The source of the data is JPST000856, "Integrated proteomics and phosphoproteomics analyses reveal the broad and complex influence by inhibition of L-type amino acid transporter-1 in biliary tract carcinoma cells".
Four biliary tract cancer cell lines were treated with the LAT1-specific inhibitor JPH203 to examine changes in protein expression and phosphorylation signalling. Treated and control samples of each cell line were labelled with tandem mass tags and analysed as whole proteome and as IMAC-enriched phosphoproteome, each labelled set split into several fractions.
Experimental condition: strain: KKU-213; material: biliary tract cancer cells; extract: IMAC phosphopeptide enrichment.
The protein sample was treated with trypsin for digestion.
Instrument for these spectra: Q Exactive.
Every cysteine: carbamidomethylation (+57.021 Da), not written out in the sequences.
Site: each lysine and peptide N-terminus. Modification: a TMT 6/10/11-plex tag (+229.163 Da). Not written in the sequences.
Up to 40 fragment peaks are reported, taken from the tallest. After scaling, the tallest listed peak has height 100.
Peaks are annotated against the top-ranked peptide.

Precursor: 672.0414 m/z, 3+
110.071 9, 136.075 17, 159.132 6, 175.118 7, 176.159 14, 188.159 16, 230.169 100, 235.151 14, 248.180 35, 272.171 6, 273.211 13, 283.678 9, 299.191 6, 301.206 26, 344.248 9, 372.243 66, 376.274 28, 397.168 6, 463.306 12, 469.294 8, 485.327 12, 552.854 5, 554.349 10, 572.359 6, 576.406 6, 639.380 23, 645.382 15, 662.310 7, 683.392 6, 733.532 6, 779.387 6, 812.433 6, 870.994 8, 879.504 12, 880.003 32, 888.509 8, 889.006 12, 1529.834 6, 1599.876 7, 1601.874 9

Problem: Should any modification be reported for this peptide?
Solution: Yes. The peptide carries the following: phosphorylation on S4.

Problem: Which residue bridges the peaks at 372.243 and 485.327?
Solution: The two peaks differ by 113.084; this matches leucine or isoleucine (L/I), residue mass 113.084.

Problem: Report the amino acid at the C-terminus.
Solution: Residue: lysine (K).

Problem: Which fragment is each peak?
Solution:
- y1 +K, 376.274
- y2 +K, 733.532
- y5 2+ +ELE, 552.854
- b1 +A, 301.206
- b2 +A, 372.243
- b3 +L, 485.327
- b4-H3PO4, 554.349
- b5-H3PO4, 683.392
- b6-H3PO4, 812.433
- a1, 273.211
- a2, 344.248
- p-H3PO4 3+, 639.380
- cleaved tag, 230.169

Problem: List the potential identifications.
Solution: AALS[Phospho]EEELEKK
Assignment confidence: secure

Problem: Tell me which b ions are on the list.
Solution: b1, b2 and b3.